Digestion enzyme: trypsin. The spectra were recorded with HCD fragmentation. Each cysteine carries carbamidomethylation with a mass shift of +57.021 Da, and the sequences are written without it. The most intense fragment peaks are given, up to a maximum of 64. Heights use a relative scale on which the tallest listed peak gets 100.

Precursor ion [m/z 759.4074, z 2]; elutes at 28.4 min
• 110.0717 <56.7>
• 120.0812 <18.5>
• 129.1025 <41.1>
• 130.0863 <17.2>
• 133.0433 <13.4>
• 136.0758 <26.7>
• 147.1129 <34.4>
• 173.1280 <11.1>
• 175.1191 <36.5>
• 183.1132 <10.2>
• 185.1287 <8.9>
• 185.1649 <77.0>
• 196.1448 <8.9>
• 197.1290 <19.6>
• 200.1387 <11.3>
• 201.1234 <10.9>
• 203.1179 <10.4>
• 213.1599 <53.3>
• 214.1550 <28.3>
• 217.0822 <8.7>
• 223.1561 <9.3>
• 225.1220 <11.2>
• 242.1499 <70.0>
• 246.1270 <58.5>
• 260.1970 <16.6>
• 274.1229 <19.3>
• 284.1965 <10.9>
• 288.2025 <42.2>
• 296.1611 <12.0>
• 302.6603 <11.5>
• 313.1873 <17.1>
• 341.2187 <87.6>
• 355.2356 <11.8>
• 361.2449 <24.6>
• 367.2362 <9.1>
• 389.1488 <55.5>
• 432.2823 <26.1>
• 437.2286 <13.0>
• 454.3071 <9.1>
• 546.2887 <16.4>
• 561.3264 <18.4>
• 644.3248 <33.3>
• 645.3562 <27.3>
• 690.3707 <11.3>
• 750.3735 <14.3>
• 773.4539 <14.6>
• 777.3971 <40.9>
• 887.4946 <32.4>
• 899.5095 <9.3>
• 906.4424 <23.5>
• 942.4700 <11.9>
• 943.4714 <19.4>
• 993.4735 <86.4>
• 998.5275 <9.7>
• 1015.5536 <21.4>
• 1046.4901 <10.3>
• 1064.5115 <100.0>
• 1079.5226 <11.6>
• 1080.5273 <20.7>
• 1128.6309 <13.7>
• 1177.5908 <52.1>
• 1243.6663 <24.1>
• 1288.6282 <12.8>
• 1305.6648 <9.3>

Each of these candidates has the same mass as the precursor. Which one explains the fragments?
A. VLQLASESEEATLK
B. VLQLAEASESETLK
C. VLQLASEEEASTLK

A - VLQLASESEEATLK. Ion matches (b and y): 15 for A, 10 for B and 12 for C.

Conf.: secure
Ions assigned: 147.11 (y1 +K), 260.20 (y2 +L), 361.24 (y3 +T), 432.28 (y4 +A), 561.33 (y5 +E), 690.37 (y6 +E), 777.40 (y7 +S), 906.44 (y8 +E), 993.47 (y9 +S), 1064.51 (y10 +A), 1177.59 (y11 +L), 1305.66 (y12 +Q), 213.16 (b2 +VL), 341.22 (b3 +Q), 454.31 (b4 +L), 129.10 (y1-H2O), 130.09 (y1-NH3), 1288.63 (y12-NH3), 644.32 (y12-H2O^2), 185.16 (a2), 185.13 (int. LA), 214.16 (int. LQ-CO), 217.08 (int. SE), 242.15 (int. LQ), 313.19 (int. QLA), 355.24 (int. LQL)